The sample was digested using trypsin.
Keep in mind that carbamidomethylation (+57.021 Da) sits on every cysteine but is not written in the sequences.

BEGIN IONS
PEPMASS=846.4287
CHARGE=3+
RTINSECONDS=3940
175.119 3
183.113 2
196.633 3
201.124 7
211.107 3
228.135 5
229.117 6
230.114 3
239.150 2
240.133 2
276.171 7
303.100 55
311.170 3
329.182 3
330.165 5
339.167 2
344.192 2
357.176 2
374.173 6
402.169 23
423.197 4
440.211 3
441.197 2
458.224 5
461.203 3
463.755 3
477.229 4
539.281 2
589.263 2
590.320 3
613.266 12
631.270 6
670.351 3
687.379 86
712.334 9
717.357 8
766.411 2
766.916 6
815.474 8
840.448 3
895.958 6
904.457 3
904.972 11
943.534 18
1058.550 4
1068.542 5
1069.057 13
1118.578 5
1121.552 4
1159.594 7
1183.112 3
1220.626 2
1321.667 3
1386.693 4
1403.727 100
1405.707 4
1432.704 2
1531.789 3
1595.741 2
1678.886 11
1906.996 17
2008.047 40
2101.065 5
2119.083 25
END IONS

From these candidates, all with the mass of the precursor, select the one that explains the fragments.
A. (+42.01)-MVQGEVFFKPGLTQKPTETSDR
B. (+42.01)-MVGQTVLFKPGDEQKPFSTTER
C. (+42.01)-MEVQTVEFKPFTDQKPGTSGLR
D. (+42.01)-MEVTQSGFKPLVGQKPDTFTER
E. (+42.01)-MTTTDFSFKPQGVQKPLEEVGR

C
Matched b and y ion counts: 2 for A, 1 for B, 18 for C, 7 for D and 1 for E.

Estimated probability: 99%
Ion assignments:
y13 1403.727
y7 687.379
b2 303.100
y18 2008.047
y19-NH3 2119.083
b3 402.169
y9 943.534
y17 1906.996
b5-H2O 613.266
y15 1678.886
b6-H2O 712.334
int(PFTDQK) 717.357
y8 815.474
int(FK) 276.171
int(TV) 201.124
y11 1159.594
a3 374.173
y16-NH3^2+ 895.958
b5 631.270
int(EV) 229.117
y19^2+ 1068.542
int(VQ) 228.135
int(TVE) 330.165
int(EVQT) 458.224
y10 1058.550
y13-NH3 1386.693
y16^2+ 904.457
int(VQT-H2O) 311.170
y1 175.119
int(EV-H2O) 211.107
int(VQT) 329.182
y6 590.320
int(PFTD) 461.203
y9-NH3^2+ 463.755
int(QT) 230.114
y7-NH3 670.351
int(TV-H2O) 183.113
y14^2+ 766.411
int(EVQ-H2O) 339.167
y7^2+ 344.192
int(PFTDQ) 589.263
int(EVQ) 357.176